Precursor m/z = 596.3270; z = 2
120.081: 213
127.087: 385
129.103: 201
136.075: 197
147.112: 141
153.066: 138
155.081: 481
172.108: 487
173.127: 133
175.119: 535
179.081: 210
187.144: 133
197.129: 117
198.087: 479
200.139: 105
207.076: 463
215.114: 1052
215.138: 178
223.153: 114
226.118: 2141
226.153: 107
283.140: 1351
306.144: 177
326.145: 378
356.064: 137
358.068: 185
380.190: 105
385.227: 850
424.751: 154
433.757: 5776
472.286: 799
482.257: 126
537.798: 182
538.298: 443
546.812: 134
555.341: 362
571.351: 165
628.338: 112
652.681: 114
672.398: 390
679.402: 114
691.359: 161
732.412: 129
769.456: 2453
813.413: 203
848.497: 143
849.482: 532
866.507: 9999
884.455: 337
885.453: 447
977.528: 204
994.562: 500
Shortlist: {"(carb)-GPQPPTVSPIR": 0.99}
Modifications: carbamylation on the N-terminus
Error: -1.1 ppm
Cleavages seen: 7 of 10
Source protein: 28S rRNA (cytosine(4447)-C(5))-methyltransferase (NOP2, P46087)
Position in protein: 779-789
Taxon: Homo sapiens
Ions assigned:
- y1+, 175.12
- b2+, 198.09
- int. PQ, 226.12
- b3+, 326.15
- y7++, 385.23
- y8-H2O++, 424.75
- y8++, 433.76
- y4+, 472.29
- int. PPTVS, 482.26
- y10-NH3++, 537.80
- y5+, 571.35
- y6+, 672.40
- y7+, 769.46
- y8-H2O+, 848.50
- y8-NH3+, 849.48
- y8+, 866.51
- y9-NH3+, 977.53
- y9+, 994.56

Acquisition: The sample originates from Homo sapiens. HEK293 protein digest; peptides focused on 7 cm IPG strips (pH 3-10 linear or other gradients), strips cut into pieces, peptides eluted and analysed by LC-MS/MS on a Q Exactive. Sample conditions: run type: fraction series; strain: HEK293; material: cells; fraction: 08. Peptides were generated by digestion with trypsin. The fragmentation method was HCD.